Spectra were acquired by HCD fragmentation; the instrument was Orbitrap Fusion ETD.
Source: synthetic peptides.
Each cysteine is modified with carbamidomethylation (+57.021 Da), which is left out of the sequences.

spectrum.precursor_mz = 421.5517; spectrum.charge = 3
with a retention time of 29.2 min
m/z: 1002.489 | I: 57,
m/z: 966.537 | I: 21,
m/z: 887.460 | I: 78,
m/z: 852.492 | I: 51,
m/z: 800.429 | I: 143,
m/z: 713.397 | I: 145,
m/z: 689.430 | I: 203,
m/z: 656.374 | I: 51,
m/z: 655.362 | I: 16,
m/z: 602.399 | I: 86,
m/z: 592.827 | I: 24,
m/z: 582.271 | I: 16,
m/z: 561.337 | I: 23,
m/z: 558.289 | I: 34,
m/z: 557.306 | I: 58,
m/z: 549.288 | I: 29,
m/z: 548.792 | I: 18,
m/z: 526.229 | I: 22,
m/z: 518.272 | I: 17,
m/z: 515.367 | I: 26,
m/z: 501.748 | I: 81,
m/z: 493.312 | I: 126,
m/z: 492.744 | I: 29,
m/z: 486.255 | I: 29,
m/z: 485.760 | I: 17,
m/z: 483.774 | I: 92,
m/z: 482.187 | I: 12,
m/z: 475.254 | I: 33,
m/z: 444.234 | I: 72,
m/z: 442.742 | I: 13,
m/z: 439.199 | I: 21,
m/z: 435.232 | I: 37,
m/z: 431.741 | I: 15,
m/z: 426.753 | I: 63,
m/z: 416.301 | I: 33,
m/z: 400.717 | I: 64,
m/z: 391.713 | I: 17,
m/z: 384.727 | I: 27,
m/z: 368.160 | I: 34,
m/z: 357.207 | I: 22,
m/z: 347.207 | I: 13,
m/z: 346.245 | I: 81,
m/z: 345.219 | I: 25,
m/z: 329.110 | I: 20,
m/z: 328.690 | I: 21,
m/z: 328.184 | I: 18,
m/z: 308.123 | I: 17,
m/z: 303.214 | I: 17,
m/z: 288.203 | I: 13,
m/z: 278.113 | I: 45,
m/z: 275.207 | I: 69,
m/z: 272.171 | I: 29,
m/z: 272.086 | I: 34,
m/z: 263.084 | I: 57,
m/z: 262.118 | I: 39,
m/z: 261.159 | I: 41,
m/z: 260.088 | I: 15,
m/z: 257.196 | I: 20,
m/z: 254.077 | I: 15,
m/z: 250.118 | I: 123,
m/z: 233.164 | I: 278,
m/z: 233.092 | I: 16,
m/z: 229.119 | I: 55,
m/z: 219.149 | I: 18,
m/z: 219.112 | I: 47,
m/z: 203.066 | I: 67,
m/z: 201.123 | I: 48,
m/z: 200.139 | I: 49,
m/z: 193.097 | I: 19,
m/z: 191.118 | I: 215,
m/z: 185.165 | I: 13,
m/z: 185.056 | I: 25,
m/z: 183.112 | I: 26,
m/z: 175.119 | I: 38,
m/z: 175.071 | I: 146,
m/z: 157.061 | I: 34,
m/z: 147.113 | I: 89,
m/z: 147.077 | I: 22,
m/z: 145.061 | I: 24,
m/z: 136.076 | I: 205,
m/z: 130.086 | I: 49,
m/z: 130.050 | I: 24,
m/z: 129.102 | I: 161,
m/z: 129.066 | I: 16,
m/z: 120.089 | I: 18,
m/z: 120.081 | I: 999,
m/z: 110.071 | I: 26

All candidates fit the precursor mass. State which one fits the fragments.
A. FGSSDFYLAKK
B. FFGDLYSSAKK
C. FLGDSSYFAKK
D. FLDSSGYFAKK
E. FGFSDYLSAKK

Selected: D, FLDSSGYFAKK. Series b and y, matched ions: 6 for A, 4 for B, 10 for C, 15 for D and 5 for E.

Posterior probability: 99%
Marked peaks: 147.113 -> y1, 275.207 -> y2, 346.245 -> y3, 493.312 -> y4, 656.374 -> y5, 328.690 -> y5^2, 713.397 -> y6, 800.429 -> y7, 400.717 -> y7^2, 887.460 -> y8, 444.234 -> y8^2, 1002.489 -> y9, 501.748 -> y9^2, 558.289 -> y10^2, 261.159 -> b2, 129.102 -> y1-H2O, 130.086 -> y1-NH3, 257.196 -> y2-H2O, 391.713 -> y7-H2O^2, 435.232 -> y8-H2O^2, 492.744 -> y9-H2O^2, 549.288 -> y10-H2O^2, 233.164 -> a2, 145.061 -> int SG, 147.077 -> int SS-CO, 157.061 -> int SS-H2O, 175.071 -> int SS, 185.056 -> int DS-H2O, 191.118 -> int FA-CO, 200.139 -> int AK, 201.123 -> int LD-CO, 203.066 -> int DS, 219.112 -> int FA, 229.119 -> int LD, 308.123 -> int SGY, 347.207 -> int FAK, 368.160 -> int GYF, 439.199 -> int GYFA, 120.081 -> imm. F, 136.076 -> imm. Y